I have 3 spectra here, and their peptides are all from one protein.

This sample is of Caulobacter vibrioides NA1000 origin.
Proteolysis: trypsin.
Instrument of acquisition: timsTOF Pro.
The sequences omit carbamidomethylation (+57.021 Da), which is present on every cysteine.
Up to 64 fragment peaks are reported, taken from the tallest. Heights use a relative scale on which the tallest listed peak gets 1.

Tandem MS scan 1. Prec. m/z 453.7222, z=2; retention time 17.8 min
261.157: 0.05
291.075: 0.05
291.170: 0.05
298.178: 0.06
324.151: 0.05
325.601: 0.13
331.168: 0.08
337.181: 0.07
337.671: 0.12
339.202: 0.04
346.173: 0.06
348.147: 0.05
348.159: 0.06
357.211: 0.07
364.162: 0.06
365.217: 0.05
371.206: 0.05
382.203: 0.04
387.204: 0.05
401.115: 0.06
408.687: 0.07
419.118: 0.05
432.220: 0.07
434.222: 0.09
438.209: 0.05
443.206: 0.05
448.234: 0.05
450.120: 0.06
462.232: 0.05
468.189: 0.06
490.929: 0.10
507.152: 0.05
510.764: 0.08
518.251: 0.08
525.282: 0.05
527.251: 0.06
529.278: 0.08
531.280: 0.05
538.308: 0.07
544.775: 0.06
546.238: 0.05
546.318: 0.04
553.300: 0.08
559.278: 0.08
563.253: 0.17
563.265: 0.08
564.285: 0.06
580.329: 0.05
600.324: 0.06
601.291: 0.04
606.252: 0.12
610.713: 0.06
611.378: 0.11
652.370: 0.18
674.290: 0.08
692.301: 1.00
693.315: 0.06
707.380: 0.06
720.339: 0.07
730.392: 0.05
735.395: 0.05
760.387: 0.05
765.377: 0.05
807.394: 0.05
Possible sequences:
#1 TIEECVR 0.85
#2 something unlisted 0.15
Peak assignments:
m/z 434.22: y3+
m/z 563.27: y4+
m/z 692.30: y5+
m/z 546.24: y4-NH3+
m/z 674.29: y5-H2O+

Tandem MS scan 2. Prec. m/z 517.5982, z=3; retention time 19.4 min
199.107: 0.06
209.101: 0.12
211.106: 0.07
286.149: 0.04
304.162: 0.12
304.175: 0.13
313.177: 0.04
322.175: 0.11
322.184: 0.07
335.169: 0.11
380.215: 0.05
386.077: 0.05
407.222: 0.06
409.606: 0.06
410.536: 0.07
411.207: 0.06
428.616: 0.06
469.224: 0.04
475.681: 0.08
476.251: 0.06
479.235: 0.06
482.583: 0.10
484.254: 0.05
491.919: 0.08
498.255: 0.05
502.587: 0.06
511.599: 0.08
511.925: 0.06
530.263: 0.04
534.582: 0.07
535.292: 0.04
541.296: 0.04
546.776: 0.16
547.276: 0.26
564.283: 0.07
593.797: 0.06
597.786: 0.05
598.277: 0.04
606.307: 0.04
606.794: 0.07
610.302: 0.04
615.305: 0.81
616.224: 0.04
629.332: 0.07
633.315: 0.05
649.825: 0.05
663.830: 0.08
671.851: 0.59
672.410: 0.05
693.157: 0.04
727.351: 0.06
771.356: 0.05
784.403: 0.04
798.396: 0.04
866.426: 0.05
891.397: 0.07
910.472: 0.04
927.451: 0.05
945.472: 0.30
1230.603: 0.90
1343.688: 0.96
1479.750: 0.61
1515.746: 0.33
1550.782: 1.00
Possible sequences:
#1 AHLHFTTGRPEER 0.99
Peak assignments:
m/z 304.16: y2+
m/z 530.26: y4+
m/z 945.47: y8+
m/z 546.78: y9++
m/z 615.31: y10++
m/z 410.54: y10+++
m/z 671.85: y11++
m/z 1479.75: y12+
m/z 209.10: b2+
m/z 322.18: b3+
m/z 606.31: b5+
m/z 286.15: y2-H2O+
m/z 335.17: y5-NH3++
m/z 927.45: y8-H2O+
m/z 606.79: y10-NH3++
m/z 304.18: b3-H2O+
m/z 1230.60: b11-NH3+
m/z 511.60: prec-H2O+++
m/z 511.93: prec-NH3+++
m/z 1550.78: prec+

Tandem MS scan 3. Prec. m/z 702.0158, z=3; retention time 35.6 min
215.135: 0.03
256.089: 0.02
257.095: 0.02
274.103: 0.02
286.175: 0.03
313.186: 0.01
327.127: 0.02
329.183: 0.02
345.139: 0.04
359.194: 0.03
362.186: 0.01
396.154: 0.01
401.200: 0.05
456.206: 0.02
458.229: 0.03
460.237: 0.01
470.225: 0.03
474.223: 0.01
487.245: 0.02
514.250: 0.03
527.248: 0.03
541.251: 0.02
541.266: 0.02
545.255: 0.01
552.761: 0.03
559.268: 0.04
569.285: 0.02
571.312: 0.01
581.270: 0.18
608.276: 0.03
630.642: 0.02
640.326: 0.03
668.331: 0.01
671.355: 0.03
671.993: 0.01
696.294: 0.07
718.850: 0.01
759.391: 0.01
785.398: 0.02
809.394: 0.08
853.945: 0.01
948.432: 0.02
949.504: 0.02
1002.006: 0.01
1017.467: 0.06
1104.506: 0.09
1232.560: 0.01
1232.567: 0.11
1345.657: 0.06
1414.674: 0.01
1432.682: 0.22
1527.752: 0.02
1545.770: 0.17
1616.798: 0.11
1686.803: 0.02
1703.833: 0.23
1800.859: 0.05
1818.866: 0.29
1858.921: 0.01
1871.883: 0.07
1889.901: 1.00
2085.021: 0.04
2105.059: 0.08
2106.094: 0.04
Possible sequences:
#1 TLADSALSIQSAHIDGYGER 0.99
Peak assignments:
m/z 581.27: y5+
m/z 696.29: y6+
m/z 809.39: y7+
m/z 1017.47: y9+
m/z 1104.51: y10+
m/z 552.76: y10++
m/z 1232.57: y11+
m/z 1345.66: y12+
m/z 1432.68: y13+
m/z 1545.77: y14+
m/z 1616.80: y15+
m/z 1703.83: y16+
m/z 1818.87: y17+
m/z 1889.90: y18+
m/z 630.64: y18+++
m/z 1002.01: y19++
m/z 668.33: y19+++
m/z 215.14: b2+
m/z 286.18: b3+
m/z 401.20: b4+
m/z 559.27: b6+
m/z 759.39: b8+
m/z 1800.86: b18+
m/z 608.28: y11-NH3++
m/z 1414.67: y13-H2O+
m/z 1527.75: y14-H2O+
m/z 1686.80: y16-NH3+
m/z 1871.88: y18-H2O+
m/z 470.23: b5-H2O+
m/z 541.27: b6-H2O+
m/z 274.10: ADS internal
m/z 329.18: SIQ internal
m/z 345.14: ADSA internal
m/z 359.19: SALS internal

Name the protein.
Bifunctional uridylyltransferase/uridylyl-removing enzyme (glnD, B8GWX0).

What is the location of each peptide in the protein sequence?
TIEECVR (161-167), AHLHFTTGRPEER (292-304), TLADSALSIQSAHIDGYGER (866-885).

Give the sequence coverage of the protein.
40 of 940 residues (4%).